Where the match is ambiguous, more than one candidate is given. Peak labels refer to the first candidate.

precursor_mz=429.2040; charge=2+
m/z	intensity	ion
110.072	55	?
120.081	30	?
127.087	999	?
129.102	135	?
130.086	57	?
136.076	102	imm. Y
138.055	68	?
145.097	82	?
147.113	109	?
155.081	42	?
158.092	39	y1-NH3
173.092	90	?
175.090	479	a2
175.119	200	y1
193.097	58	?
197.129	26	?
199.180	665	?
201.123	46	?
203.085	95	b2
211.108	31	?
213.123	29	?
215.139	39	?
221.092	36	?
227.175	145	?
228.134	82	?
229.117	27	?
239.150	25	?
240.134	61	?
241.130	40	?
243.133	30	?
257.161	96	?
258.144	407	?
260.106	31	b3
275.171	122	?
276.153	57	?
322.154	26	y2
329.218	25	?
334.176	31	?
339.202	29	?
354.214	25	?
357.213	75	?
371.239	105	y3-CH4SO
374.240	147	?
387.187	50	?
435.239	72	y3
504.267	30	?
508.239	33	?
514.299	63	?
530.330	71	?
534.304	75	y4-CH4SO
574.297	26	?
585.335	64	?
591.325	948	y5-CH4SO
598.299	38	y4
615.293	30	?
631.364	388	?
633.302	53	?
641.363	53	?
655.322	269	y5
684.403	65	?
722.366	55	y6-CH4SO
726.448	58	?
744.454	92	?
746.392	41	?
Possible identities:
1. AMGYLM(ox)R (0.98)
Modified residues: oxidation on M6 | Calculated monoisotopic mass: 856.3935 Da | Error: -0.1 ppm | Explained intensity: 33% | Cleavages seen: 5 of 6 | Observed mass: 856.393 Da | Residues the ladder does not order: A1-M2

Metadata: Species in the dataset: Spodoptera frugiperda and Trichoplusia ni. Conditions of this sample: strain: Sf21; material: cells; extract: tryptic peptides, high pH reversed-phase prefractionated; method: MaxQuant Andromeda peak list, HCD FTMS. The digesting enzyme was trypsin. Fragment m/z values are singly charged equivalents where a charge could be assigned, and as recorded otherwise.